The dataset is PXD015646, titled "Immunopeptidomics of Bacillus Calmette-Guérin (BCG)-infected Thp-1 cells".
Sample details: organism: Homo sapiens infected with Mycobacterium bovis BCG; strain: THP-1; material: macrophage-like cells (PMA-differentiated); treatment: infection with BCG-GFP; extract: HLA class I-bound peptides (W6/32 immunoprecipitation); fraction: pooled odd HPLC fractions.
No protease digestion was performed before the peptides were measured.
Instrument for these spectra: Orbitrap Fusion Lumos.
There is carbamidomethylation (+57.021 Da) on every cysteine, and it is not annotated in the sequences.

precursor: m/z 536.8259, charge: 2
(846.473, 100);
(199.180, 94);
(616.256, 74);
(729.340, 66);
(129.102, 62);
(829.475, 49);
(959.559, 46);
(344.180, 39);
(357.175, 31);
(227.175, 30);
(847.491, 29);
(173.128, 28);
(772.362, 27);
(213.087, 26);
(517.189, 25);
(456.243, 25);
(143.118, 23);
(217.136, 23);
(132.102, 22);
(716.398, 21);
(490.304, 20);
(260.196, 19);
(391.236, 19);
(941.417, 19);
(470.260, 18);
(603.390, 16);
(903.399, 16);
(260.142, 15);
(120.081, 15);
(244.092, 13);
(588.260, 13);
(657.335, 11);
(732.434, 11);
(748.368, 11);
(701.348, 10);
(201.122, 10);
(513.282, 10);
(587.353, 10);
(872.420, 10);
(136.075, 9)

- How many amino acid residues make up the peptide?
  Length: 9 residues.

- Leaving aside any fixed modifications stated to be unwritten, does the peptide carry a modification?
  None to report.

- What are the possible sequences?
  * ILNEIVMKL (0.98)

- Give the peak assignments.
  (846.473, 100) y7;
(199.180, 94) a2;
(616.256, 74) ?;
(729.340, 66) ?;
(129.102, 62) ?;
(829.475, 49) ?;
(959.559, 46) y8;
(344.180, 39) ?;
(357.175, 31) internal LNE;
(227.175, 30) b2;
(847.491, 29) ?;
(173.128, 28) ?;
(772.362, 27) ?;
(213.087, 26) ?;
(517.189, 25) ?;
(456.243, 25) internal NEIV;
(143.118, 23) ?;
(217.136, 23) ?;
(132.102, 22) y1;
(716.398, 21) ?;
(490.304, 20) y4;
(260.196, 19) y2;
(391.236, 19) y3;
(941.417, 19) ?;
(470.260, 18) b4;
(603.390, 16) y5;
(903.399, 16) ?;
(260.142, 15) ?;
(120.081, 15) ?;
(244.092, 13) ?;
(588.260, 13) ?;
(657.335, 11) ?;
(732.434, 11) y6;
(748.368, 11) ?;
(701.348, 10) ?;
(201.122, 10) ?;
(513.282, 10) ?;
(587.353, 10) ?;
(872.420, 10) ?;
(136.075, 9) ?
Another precursor seems to contribute: GLMDGSPHFL (2+), giving y4 at 513.282; y6 at 657.335; y7 at 772.362; y8 at 903.399